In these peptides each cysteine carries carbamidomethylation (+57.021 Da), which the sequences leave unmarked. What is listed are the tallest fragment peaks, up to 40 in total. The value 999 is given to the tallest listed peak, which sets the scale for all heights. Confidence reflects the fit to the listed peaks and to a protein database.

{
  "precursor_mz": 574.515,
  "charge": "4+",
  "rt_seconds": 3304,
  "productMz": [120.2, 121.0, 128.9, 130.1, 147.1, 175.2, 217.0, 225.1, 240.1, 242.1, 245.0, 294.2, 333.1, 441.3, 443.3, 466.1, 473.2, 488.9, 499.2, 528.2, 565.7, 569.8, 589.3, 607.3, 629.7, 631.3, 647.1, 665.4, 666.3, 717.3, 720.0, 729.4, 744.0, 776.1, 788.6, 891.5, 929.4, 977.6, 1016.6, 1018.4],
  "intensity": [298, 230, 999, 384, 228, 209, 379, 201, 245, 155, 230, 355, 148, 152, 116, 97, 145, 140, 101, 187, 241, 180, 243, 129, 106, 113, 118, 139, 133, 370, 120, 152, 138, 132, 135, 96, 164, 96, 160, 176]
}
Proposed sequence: FNDEEKQKEMSTYHSFFK
Probability correct: 90%
Modified residues: none | Chemical formula: C103H147N25O33S | Theoretical neutral mass: 2294.0314 Da | Matched intensity: 35% | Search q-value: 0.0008 | Species: Danio rerio
Explained peaks: 128.9 y1-H2O; 294.2 y2; 245.0 b2-NH3; 147.1 y1; 528.2 y4; 929.4 y7; 1016.6 y8; 441.3 y3; 665.4 y5; 631.3 b10-H2O^2; 891.5 b7

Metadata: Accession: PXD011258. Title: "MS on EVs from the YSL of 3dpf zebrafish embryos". Organism: Danio rerio. Proteolytic enzyme: trypsin. MS/MS on LTQ Orbitrap, fragmentation by HCD. Low-resolution MS/MS; allow 0.5 m/z on fragment masses.